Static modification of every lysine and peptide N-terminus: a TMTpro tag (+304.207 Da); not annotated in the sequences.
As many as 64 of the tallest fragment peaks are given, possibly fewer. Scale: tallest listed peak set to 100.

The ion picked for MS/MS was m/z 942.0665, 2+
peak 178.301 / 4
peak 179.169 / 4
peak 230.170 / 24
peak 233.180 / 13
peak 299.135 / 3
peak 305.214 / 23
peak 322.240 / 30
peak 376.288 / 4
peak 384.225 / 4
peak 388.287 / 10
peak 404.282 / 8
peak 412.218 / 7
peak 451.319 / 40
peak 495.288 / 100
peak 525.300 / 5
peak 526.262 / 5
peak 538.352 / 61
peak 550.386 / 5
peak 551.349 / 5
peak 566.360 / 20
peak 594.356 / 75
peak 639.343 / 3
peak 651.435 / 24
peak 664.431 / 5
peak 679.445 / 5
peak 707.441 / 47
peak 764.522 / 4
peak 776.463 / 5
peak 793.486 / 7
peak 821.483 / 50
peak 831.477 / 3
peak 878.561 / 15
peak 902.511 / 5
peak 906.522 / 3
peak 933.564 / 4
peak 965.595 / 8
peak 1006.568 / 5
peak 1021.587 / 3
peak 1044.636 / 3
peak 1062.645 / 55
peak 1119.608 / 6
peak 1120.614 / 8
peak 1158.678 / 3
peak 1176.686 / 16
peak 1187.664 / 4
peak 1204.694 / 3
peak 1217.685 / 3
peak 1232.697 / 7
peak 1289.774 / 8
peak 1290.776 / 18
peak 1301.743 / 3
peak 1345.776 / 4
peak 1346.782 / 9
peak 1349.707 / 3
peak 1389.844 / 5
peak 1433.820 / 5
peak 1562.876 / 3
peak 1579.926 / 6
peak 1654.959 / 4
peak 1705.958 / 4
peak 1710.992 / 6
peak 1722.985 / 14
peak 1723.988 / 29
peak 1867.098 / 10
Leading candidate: W[Trp->Kynurenin]VINPSGGLISK (high)
Elemental formula: C74[13C]14H145N17[15N]4O23
Error: +0.6 ppm
Matched intensity: 69%
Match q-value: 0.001
Source protein: Sterol carrier protein 2 (Scp2, P32020)
Protein positions: 342-353
Protein's organism: Mus musculus
Observed mass: 1882.118 Da
Order not shown by the fragments: none
Ion assignments: 299.135 (int NPS), 305.214 (intact tag), 412.218 (int INPS), 451.319 (y1), 495.288 (b1), 525.300 (int PSGGLI), 538.352 (y2), 566.360 (a2), 594.356 (b2), 651.435 (y3), 679.445 (a3), 707.441 (b3), 764.522 (y4), 793.486 (a4), 821.483 (b4), 878.561 (y6), 965.595 (y7), 1044.636 (y8-H2O), 1062.645 (y8), 1119.608 (b8), 1120.614 (b8+i), 1158.678 (y9-H2O), 1176.686 (y9), 1204.694 (a9), 1232.697 (b9), 1289.774 (y10), 1345.776 (b10)

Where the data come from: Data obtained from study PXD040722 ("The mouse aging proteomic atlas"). The sample was prepared from Mus musculus. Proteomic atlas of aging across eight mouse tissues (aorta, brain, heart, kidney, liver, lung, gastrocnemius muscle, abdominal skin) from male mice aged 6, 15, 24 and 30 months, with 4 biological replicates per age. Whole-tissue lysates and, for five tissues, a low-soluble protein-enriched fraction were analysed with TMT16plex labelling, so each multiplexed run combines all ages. Conditions of this sample: strain: C57BL/6J; genotype: wild type; mixed in run: ages 6, 15, 24 and 30 months. Proteolysis: trypsin. Measurements were performed with Orbitrap Fusion Lumos as the instrument.